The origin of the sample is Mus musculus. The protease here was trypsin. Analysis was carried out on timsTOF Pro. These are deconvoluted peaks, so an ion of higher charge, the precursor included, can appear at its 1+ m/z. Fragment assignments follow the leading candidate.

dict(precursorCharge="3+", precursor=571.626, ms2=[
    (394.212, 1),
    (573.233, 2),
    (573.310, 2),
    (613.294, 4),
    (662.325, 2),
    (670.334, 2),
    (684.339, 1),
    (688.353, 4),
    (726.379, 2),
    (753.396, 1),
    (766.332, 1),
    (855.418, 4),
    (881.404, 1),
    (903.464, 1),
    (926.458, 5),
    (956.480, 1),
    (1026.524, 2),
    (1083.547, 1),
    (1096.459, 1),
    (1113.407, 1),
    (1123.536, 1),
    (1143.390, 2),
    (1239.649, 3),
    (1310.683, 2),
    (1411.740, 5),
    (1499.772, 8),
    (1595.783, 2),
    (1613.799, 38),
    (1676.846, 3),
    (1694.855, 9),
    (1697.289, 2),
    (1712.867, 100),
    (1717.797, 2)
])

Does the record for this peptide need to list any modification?
Yes. Present: hydroxyisobutyrylation on K6.

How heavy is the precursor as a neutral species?
1711.856 Da [(m/z − 1.00728) × 3].

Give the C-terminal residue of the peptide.
Lysine, written K.

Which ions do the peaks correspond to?
y5 613.294, y6 +I 726.379, y7 +E 855.418, y8 +A 926.458, y10 +K[hydroxyisobutyryl]V 1239.649, y11 +A 1310.683, y12 +T 1411.740, y14 +DS 1613.799, b6 688.353, b7++ +V 394.212, y14-H2O 1595.783, b6-H2O 670.334, b10-NH3 1083.547, prec 1712.867

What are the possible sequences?
VDSTAK[hydroxyisobutyryl]VAEIEHAEK
Estimated confidence: very likely

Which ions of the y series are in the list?
y5, y6, y7, y8, y10, y11, y12 and y14.

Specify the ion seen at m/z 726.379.
The peak at m/z 726.379 is assigned to y6, which represents the last 6 residues (IEHAEK), charge 1+.

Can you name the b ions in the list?
b6 and b7.